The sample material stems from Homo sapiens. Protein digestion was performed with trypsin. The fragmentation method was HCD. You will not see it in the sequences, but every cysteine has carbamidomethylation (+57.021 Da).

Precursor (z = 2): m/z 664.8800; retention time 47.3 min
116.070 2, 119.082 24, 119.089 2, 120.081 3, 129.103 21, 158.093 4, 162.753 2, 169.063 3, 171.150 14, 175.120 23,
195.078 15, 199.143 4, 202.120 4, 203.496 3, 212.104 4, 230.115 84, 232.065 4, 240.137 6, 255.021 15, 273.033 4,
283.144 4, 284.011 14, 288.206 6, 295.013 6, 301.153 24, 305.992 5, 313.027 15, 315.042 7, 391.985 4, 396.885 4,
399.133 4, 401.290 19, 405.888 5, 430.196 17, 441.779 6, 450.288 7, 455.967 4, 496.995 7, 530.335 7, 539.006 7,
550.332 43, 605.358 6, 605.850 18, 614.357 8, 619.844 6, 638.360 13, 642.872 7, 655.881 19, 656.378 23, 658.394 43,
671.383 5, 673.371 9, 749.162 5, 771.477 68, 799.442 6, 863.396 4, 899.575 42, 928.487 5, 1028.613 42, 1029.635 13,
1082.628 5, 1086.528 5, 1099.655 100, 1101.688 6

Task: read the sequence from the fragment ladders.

Taking the precursor at m/z 664.8800 with its charge of 2+, we get a neutral mass of 1327.745 Da.

y series read C-terminus first; origin at water plus a proton (19.018):
y1 175.120: +156.102 = R
y2 288.206: +113.086 = L/I
y3 401.290: +113.084 = L/I
y4 530.335: +129.045 = E
y5 658.394: +128.059 = Q
y6 771.477: +113.083 = L/I
y7 899.575: +128.098 = K
y8 1028.613: +129.038 = E
y9 1099.655: +71.042 = A
From the last y ion to the whole peptide (MH+): 229.10 = a gap that could be Q + T

Reading the b ions from the N-terminus, with a proton (1.007) as the start:
b2 230.115: +229.108 = a gap that could be Q + T
b3 301.153: +71.038 = A
b4 430.196: +129.043 = E
b6 671.383: +241.187 = a gap that could be K + L/I
b7 799.442: +128.059 = Q
b8 928.487: +129.045 = E
How far from the last b ion to MH+ minus water? 382.26 = residues not identified by this step

These steps get as far as [229.108]AEKLQELLR, leaving the gaps open. Each L may be isoleucine.

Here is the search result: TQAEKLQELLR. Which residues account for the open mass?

- TQ: calculated 229.106, observed 229.108
Peptide mass: 1327.746 Da (calculated).

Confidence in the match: 0.90
Annotated peaks:
1099.655: y9
230.115: b2
771.477: y6
658.394: y5
550.332: y9(2+)
1028.613: y8
899.575: y7
301.153: b3
175.120: y1
656.378: precursor-NH3(2+)
655.881: precursor-H2O(2+)
401.290: y3
605.850: y10-NH3(2+)
430.196: b4
614.357: y10(2+)
530.335: y4
450.288: y7(2+)
799.442: b7
441.779: y7-NH3(2+)
288.206: y2
605.358: y10-H2O(2+)
1082.628: y9-NH3
928.487: b8
671.383: b6
283.144: b3-H2O
158.093: y1-NH3
212.104: b2-H2O
202.120: a2